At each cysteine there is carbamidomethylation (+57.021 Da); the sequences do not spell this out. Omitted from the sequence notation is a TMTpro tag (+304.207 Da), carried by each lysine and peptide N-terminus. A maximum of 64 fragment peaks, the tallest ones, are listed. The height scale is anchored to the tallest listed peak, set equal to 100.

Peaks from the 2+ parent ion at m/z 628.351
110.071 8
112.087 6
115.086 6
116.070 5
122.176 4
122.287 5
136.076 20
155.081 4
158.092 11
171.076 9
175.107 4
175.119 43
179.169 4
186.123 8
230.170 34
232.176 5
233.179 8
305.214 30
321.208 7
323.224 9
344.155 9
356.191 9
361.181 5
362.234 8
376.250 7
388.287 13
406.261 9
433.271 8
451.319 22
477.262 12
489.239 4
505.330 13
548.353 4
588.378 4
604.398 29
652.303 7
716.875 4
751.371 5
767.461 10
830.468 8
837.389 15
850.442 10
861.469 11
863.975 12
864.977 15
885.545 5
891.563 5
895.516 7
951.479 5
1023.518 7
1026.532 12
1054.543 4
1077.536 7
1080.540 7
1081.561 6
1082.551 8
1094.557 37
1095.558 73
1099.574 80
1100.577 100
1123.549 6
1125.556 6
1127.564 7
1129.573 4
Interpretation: TVVYQGER
Confidence: high, 99%
Molecular formula: C49[13C]7H91N13[15N]2O17
Share of listed intensity explained: 25%
Bonds covered: 6 of 7
From protein: Beta-2-glycoprotein 1 (APOH, P02749)
Location: 272-279
Protein's organism: Homo sapiens
Precursor neutral mass: 1254.687 Da
Stretches of unproven order: G6-E7
What each peak is: y1+ 175.119, tag ion 305.214, b3+ 604.398, imm(Y) 136.076, b2+ 505.330, y1-NH3+ 158.092, b4+ 767.461, y7+ 850.442, b1+ 406.261, y3-NH3+ 344.155, b5+ 895.516, y5+ 652.303, imm(R-NH3) 112.087, y6+ 751.371, y3+ 361.181, y4+ 489.239

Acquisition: The biological material was derived from Homo sapiens. The protease used was trypsin. Acquisition: HCD on Orbitrap Exploris 480.